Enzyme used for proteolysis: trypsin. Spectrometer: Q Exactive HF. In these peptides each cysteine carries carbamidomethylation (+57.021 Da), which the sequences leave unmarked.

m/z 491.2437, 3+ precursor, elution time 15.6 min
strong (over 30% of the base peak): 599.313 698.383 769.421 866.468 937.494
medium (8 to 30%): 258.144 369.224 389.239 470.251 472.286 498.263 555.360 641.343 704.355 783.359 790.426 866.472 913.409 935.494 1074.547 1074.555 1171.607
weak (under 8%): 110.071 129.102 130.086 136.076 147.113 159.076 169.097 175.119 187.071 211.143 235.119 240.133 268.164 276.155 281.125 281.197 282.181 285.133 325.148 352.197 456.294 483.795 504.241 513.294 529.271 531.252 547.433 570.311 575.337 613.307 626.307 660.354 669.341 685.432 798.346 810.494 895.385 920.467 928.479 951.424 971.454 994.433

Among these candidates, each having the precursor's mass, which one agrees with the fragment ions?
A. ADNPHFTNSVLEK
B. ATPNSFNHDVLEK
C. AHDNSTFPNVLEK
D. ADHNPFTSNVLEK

(A)

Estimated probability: 0.99
Ion assignments: 937.494: y8; 790.426: y7; 1074.555: y9; 389.239: y3; 1171.607: y10; 258.144: y2-18; 920.467: y8-17; 276.155: y2; 129.102: y1-18; 147.113: y1; 575.337: y5; 187.071: b2; 529.271: y9-17(2+); 159.076: a2; 110.071: immonium H; 130.086: y1-17
Probable second peptide in the scan: LPAVTEPPR, charge 2, m/z 490.28; its peaks: 175.119: y1; 211.143: b2; 282.181: b3; 369.224: y3; 498.263: y4; 599.313: y5; 698.383: y6; 769.421: y7; 866.472: y8